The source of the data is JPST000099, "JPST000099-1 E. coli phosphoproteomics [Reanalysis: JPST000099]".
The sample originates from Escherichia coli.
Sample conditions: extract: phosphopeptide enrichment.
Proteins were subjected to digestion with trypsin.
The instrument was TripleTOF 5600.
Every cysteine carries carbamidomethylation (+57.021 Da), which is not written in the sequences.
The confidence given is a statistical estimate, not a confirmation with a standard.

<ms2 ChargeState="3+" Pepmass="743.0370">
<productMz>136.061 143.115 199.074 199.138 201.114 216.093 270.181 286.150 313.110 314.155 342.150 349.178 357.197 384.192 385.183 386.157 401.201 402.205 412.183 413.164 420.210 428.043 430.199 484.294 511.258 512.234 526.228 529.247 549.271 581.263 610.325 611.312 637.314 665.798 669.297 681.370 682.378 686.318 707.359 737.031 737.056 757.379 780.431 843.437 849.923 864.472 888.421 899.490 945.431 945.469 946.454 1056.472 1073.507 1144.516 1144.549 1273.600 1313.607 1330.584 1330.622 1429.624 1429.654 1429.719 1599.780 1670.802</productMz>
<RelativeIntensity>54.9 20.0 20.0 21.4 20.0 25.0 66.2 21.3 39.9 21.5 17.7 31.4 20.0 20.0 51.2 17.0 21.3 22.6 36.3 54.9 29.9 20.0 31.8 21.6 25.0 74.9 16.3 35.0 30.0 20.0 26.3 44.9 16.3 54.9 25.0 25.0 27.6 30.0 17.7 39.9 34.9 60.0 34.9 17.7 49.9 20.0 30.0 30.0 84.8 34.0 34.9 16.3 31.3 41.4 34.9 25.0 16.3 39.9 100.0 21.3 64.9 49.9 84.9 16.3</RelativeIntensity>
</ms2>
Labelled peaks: 1599.780 = y16, 945.431 = y9, 512.234 = b5-17, 270.181 = internal VVA, 1429.654 = y14, 413.164 = b4-17, 665.798 = y13^2+, 849.923 = y17^2+, 611.312 = b6-17, 1144.516 = y11, 313.110 = b3-18, 737.031 = precursor-18^3+, 1330.584 = y13, 412.183 = b4-18, 780.431 = b8-18, 430.199 = b4, 349.178 = y3, 1073.507 = y10, 549.271 = y5, 686.318 = y6, 888.421 = y8, 610.325 = b6-18, 669.297 = y6-17, 511.258 = b5-18, 681.370 = b7-18, 402.205 = y4-18, 199.074 = b2-17, 1056.472 = y10-17
Best candidate: QSDVVVAVVGEAQGMAHEASSR 0.90
Modifications: none | Formula: C91H151N29O34S | Error: +8.6 ppm | From protein: Periplasmic beta-glucosidase (bglX, P33363) | Position in protein: 501-522 | Order not fixed by the main ion series: Q1-V4, A7-V8, G10-E11, M15-A16, E18-A19, S20-R22